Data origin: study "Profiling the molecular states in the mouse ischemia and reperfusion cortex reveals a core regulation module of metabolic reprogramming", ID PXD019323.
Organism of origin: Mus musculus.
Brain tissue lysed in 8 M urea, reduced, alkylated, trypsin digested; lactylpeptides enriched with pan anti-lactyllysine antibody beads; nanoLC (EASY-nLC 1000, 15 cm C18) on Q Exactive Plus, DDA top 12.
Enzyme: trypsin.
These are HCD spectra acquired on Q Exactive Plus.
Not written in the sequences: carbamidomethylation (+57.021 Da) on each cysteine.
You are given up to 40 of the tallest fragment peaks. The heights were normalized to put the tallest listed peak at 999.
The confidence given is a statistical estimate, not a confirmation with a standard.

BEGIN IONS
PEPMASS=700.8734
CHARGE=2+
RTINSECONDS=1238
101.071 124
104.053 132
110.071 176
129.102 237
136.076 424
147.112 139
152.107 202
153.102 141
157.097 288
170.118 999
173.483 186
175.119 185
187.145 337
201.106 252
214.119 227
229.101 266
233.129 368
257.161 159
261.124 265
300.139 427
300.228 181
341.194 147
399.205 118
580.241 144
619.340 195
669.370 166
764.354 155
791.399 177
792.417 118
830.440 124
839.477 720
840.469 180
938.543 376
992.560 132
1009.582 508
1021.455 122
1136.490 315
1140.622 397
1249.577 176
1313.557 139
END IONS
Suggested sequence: YPMAVGLNK(+86.04)GHK [probable, 90%]
Formula: C63H101N17O17S
Calculated mass: 1399.7282 Da
Error: +2.9 ppm
From protein: Large ribosomal subunit protein eL36 (Rpl36, P47964)
Residues the ladder does not order: G6-L7, N8-K9, G10-H11
Explained peaks:
839.477 y7
1009.582 y9
300.139 int. PMA
136.076 immonium Y
1140.622 y10
938.543 y8
233.129 a2
157.097 int. VG
229.101 int. PM
261.124 b2
201.106 int. PM-CO
129.102 y1-H2O
619.340 y11++
110.071 immonium H
669.370 y5
341.194 y3
147.112 y1
992.560 y9-NH3
104.053 immonium M
399.205 int. PMAV